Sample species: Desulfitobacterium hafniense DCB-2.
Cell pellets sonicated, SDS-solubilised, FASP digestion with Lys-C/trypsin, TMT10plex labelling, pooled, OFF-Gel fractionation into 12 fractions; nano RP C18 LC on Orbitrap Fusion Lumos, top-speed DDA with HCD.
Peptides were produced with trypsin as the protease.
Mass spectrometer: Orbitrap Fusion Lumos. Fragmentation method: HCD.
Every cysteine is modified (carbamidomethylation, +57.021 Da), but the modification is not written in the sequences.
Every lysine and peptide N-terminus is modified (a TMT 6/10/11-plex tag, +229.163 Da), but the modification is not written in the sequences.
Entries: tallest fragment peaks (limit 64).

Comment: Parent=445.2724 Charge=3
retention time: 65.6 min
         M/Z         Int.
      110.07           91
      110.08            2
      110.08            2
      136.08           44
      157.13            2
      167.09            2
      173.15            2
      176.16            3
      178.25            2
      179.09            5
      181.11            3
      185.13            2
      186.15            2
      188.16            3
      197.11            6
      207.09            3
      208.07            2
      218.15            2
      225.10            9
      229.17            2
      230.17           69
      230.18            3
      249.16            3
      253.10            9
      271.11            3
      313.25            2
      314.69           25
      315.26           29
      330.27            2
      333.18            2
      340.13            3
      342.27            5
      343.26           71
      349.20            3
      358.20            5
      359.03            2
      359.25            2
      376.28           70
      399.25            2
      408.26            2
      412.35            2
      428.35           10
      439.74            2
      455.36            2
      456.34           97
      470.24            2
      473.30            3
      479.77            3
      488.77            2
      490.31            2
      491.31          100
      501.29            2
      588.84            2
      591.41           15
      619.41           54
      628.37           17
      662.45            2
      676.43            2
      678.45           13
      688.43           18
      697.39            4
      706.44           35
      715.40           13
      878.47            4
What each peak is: y1 (376.28), y2 (491.31), y3 (628.37), y3++ (314.69), y4 (715.40), y4++ (358.20), y5 (878.47), y5++ (439.74), b1 (343.26), b2 (456.34), b3 (619.41), b4 (706.44), b6++ (479.77), y1-NH3 (359.25), y2-H2O (473.30), y4-H2O (697.39), y4-H2O++ (349.20), b4-H2O (688.43), a1 (315.26), a2 (428.35), a3 (591.41), a4 (678.45), int(SH-CO) (197.11), int(SH-H2O) (207.09), int(SH) (225.10), int(HD) (253.10), int(SHD) (340.13), imm. H (110.07), imm. Y (136.08), cleaved tag (230.17)
Candidate: ILYSHDK - high
Monoisotopic mass: 1332.7807 Da; Precursor mass error: +11.0 ppm; Matched intensity: 91%; Backbone bonds with an ion: 6 of 6; Protein: Transcriptional regulator, CdaR (Dhaf_4574, B8FWS7); Observed mass: 1332.795 Da; Stretches of unproven order: none